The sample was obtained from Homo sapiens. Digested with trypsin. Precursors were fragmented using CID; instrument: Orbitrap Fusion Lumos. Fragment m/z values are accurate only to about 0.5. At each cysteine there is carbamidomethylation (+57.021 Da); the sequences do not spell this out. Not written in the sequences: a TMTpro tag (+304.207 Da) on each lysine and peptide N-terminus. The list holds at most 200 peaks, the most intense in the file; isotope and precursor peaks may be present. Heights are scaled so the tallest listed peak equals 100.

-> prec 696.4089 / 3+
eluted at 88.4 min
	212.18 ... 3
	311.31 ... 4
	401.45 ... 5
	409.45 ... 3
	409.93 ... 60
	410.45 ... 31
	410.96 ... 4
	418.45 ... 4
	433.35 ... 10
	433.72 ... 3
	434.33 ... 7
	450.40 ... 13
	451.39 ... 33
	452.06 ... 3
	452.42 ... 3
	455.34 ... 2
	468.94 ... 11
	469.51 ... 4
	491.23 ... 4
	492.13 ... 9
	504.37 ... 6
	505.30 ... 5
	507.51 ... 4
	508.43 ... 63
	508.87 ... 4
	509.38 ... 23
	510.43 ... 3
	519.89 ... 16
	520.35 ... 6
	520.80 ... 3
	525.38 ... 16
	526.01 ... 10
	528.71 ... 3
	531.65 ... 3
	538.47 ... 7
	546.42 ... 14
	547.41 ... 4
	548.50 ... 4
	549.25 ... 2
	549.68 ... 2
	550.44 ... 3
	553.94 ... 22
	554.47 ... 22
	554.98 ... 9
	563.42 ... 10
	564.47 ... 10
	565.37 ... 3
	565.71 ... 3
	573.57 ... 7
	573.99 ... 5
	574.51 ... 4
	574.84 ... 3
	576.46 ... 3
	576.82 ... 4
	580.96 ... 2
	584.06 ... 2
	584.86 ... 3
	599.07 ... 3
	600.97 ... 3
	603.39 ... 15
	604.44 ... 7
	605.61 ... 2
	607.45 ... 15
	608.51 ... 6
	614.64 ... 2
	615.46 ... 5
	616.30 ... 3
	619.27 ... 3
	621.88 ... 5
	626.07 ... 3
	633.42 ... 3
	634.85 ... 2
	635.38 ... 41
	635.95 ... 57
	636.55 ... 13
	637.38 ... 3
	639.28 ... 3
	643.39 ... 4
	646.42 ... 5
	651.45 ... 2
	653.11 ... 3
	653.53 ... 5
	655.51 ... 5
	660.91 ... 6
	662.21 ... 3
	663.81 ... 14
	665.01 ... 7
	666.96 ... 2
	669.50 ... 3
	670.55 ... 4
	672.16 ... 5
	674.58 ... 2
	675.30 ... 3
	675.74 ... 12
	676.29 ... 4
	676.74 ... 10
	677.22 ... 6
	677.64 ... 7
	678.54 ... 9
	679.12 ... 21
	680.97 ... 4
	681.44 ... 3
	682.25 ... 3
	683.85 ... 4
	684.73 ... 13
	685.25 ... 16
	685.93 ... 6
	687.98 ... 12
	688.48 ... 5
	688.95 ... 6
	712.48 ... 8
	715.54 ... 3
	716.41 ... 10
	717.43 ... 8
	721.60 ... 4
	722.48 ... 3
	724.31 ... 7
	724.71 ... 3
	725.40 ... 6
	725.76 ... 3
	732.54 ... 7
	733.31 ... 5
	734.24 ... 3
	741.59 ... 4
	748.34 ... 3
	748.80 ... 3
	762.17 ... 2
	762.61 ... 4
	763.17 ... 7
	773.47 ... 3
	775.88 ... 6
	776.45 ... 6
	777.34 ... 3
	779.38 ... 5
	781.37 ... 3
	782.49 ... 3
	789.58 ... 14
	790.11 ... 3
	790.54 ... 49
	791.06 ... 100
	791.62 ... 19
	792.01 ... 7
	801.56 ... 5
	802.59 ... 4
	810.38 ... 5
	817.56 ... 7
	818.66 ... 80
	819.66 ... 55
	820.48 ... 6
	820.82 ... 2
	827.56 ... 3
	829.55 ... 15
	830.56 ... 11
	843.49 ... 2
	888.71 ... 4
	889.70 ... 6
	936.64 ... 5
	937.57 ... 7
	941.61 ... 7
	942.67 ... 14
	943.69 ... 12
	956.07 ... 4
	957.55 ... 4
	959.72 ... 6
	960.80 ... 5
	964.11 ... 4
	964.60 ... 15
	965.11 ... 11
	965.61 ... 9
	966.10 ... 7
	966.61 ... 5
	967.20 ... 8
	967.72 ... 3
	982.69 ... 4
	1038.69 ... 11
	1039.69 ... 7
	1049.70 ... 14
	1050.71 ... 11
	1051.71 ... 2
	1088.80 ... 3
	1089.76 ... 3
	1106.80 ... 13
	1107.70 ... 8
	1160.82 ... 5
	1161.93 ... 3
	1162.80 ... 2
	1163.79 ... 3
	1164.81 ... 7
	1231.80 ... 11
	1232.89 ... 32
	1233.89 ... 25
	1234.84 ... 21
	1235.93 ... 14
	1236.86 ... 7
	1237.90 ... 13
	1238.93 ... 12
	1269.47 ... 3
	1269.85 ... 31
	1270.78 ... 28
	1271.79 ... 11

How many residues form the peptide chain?
Residue count: 14.

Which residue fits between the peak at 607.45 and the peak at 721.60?
Peak-to-peak difference 114.15; matches asparagine (N), residue mass 114.04.

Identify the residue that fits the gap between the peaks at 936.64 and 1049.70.
The gap is 113.06, which matches leucine or isoleucine (L/I), residue mass 113.08.

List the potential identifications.
QISVGFIGYPNVGK [confident]

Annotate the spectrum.
y5^2 (409.93), b1 (433.35), y1 (451.39), y2 (508.43), y7^2 (519.89), b7^2 (525.38), b2 (546.42), b2 M+1 (547.41), b8^2 (553.94), y3 (607.45), y3 M+1 (608.51), b3 (633.42), b9^2 (635.38), y10^2 (678.54), y4 (721.60), b4 (732.54), b5 (789.58), b12^2 (790.54), y5 (818.66), b6 (936.64), y6-NH3 (964.60), y7 (1038.69), y7 M+1 (1039.69), b7 (1049.70), b7 M+1 (1050.71), b8 (1106.80), b8 M+1 (1107.70), b9 (1269.85), b9 M+1 (1270.78)

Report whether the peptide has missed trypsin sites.
Count: 0.

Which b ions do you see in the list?
b1, b2, b3, b4, b5, b6, b7, b8, b9 and b12.

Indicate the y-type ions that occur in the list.
y1, y2, y3, y4, y5, y7 and y10.